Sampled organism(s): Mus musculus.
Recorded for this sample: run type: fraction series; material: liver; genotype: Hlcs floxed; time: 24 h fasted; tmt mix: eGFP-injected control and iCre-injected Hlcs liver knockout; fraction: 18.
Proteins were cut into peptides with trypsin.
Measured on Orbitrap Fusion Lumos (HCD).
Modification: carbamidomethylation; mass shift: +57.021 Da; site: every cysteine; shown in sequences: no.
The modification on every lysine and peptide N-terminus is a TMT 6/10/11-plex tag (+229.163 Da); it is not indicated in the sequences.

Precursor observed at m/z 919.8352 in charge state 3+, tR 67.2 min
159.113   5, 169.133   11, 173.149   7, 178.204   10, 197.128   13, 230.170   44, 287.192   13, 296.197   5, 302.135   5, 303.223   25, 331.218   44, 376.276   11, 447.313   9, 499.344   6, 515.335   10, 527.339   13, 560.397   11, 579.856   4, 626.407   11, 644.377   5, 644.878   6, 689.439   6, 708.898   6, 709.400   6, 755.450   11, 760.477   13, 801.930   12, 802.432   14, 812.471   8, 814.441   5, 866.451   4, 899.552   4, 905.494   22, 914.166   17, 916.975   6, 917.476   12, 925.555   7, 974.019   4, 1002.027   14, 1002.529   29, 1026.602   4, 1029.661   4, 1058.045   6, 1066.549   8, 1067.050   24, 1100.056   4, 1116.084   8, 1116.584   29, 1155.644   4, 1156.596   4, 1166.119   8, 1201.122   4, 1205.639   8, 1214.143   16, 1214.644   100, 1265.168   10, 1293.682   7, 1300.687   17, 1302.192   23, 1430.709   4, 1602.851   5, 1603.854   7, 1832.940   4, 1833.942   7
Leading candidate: TPVVEGLTEGEEEELRAELAK
ID confidence: 0.99
Next best: -
Mods: only the fixed ones
Theoretical neutral mass: 2756.4849 Da
Error: -0.4 ppm
Cleavages seen: 17 of 20
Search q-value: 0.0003
Protein match: Tumor protein D54 (Tpd52l2, Q9CYZ2)
Residues: 35-55
Taxon: Mus musculus
Annotated peaks: 169.133 is internal PV-CO | 197.128 is internal PV | 230.170 is cleaved tag | 296.197 is internal PVV | 303.223 is a1 | 331.218 is b1 | 376.276 is y1 | 447.313 is y2 | 499.344 is a3 | 515.335 is y7++ | 527.339 is b3 | 560.397 is y3 | 579.856 is y8++ | 626.407 is b4 | 644.377 is y9++ | 644.878 is y9++ M+1 | 689.439 is y4 | 708.898 is y10++ | 709.400 is y10++ M+1 | 755.450 is b5 | 760.477 is y5 | 801.930 is y12++ | 802.432 is y12++ M+1 | 812.471 is b6 | 866.451 is y13++ | 899.552 is y6-NH3 | 914.166 is precursor-NH3+++ | 916.975 is y14++ | 917.476 is y14++ M+1 | 925.555 is b7 | 1002.027 is y16++ | 1002.529 is y16++ M+1 | 1026.602 is b8 | 1029.661 is y7 | 1058.045 is y17-NH3++ | 1066.549 is y17++ | 1116.084 is y18++ | 1155.644 is b9 | 1205.639 is y20-NH3++ | 1214.143 is y20++ | 1602.851 is y12 | 1603.854 is y12 M+1 | 1832.940 is y14 | 1833.942 is y14 M+1